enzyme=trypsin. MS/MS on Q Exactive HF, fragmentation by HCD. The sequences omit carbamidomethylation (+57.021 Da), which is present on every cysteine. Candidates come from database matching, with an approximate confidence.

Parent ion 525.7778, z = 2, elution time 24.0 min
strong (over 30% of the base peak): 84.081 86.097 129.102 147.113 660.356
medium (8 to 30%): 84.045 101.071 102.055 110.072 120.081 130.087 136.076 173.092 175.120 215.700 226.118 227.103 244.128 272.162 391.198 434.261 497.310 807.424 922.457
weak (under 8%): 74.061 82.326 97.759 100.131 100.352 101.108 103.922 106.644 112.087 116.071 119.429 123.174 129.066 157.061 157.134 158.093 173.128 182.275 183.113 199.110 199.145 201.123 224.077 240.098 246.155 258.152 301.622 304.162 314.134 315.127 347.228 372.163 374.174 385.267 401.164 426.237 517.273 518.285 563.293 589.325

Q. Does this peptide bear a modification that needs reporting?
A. No, none.

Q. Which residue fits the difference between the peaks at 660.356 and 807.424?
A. The gap is 147.068, which matches phenylalanine (F), residue mass 147.068.

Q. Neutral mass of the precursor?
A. Subtract 1.00728 from the m/z and multiply the result by 2: 1049.541 Da.

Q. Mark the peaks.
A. 84.045 = E-H2O immonium, 84.081 = K-NH3 immonium, 86.097 = L/I immonium, 101.108 = a1, 102.055 = E immonium, 120.081 = F immonium, 129.102 = y1-H2O, 130.087 = y1-NH3, 147.113 = y1, 226.118 = b2-H2O, 227.103 = b2-NH3, 244.128 = b2, 314.134 = internal PES, 347.228 = y3, 374.174 = b3-NH3, 391.198 = b3, 401.164 = internal PESS, 434.261 = y4, 660.356 = y6, 807.424 = y7, 922.457 = y8

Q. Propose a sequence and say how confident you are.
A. KDFPESSLK, 99%

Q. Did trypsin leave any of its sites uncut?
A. Yes, 1: after K1.